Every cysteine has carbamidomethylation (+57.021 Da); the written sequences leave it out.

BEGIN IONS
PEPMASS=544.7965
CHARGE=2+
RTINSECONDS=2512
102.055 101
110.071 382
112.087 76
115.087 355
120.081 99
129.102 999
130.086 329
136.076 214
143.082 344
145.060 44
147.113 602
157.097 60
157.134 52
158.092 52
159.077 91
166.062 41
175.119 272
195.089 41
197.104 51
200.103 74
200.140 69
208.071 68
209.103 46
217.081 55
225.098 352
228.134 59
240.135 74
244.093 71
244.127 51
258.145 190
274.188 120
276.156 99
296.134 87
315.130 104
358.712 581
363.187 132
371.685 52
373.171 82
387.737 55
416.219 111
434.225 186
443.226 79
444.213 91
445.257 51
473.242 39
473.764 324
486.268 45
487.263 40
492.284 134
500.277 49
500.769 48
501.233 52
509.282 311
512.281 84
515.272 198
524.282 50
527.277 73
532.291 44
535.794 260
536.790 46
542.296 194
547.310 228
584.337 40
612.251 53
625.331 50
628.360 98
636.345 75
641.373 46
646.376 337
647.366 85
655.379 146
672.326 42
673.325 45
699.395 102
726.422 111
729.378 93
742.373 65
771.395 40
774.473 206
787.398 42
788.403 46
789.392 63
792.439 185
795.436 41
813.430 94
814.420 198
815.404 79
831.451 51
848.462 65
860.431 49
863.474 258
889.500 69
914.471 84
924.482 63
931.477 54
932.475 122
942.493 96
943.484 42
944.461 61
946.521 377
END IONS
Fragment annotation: 102.06 = imm E; 115.09 = a(2); 129.10 = y(1)-H2O; 130.09 = y(1)-NH3; 143.08 = b(2); 147.11 = y(1); 159.08 = internal-AS; 200.10 = b(3); 217.08 = internal-SE; 244.09 = internal-AGD; 244.13 = internal-DK; 258.15 = y(2)-H2O; 276.16 = y(2); 315.13 = b(4); 363.19 = y(3); 387.74 = y(7)++; 416.22 = y(4)-H2O; 434.23 = y(4); 443.23 = b(5); 445.26 = y(8)++; 473.76 = y(9)++; 500.28 = y(10)-H2O++; 500.77 = y(10)-NH3++; 509.28 = y(10)++; 524.28 = b(6)-H2O; 535.79 = parent-H2O++; 542.30 = b(6); 547.31 = y(5); 646.38 = y(6); 655.38 = b(7); 726.42 = b(8); 774.47 = y(7); 795.44 = b(9)-H2O; 889.50 = y(8); 924.48 = b(10)-H2O; 942.49 = b(10); 946.52 = y(9)
Candidates:
1. AAGDKVIASEK - fairly high, 90%
Mods: none
Chemical formula: C46H81N13O17
Theoretical neutral mass: 1087.5873 Da
Matched intensity: 53%
Bond coverage: 10 of 10
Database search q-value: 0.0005
Measured neutral mass: 1087.578 Da
Peptide ends: one end was not made by the enzyme

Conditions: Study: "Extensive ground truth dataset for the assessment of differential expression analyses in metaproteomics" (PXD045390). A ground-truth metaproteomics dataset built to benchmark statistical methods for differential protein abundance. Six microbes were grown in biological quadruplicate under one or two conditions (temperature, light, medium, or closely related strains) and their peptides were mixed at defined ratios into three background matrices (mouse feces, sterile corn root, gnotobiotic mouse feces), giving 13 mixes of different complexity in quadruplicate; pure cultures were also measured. Protease for the digest: trypsin. Mass spectrometer Orbitrap Exploris 480, fragmentation HCD.